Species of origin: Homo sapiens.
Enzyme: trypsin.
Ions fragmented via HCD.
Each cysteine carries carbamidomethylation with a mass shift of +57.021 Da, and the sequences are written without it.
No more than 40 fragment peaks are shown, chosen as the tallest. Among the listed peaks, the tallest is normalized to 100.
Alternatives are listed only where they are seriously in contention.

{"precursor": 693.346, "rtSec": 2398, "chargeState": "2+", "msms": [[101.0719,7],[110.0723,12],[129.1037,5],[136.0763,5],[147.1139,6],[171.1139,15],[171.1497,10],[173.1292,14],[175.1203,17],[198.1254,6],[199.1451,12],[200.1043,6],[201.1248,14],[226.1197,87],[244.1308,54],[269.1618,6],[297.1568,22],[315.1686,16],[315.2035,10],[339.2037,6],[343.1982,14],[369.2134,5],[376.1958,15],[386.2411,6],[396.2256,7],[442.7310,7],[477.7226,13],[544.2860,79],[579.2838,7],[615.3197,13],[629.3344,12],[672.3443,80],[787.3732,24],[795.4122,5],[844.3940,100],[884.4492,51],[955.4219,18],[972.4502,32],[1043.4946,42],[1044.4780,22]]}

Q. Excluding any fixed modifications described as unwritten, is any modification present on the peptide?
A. Yes, it carries deamidation on N8.

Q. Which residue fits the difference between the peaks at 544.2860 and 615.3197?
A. The gap equals 71.0337 and corresponds to alanine (A), which has a residue mass of 71.0371.

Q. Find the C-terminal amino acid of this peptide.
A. That is arginine (R).

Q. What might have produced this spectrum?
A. GSVVAQGN(+0.98)GAPASNR (confident, 99%)

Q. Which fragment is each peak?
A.
101.0719 → Q immonium
171.1139 → internal-VA
171.1497 → internal-VV-CO
175.1203 → y1
199.1451 → internal-VV
200.1043 → internal-AQ
226.1197 → b3-H2O
244.1308 → b3
297.1568 → internal-GAPA
315.2035 → a4
343.1982 → b4
376.1958 → y3
396.2256 → b5-H2O
477.7226 → y10-H2O++
544.2860 → y5
615.3197 → y6
672.3443 → y7
787.3732 → y8
844.3940 → y9
955.4219 → y10-NH3
972.4502 → y10
1043.4946 → y11

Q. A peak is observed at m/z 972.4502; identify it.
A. For m/z 972.4502, the assignment is y10: the last 10 residues (QGNGAPASNR), charge 1+.

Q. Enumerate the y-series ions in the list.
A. y1, y3, y5, y6, y7, y8, y9, y10 and y11.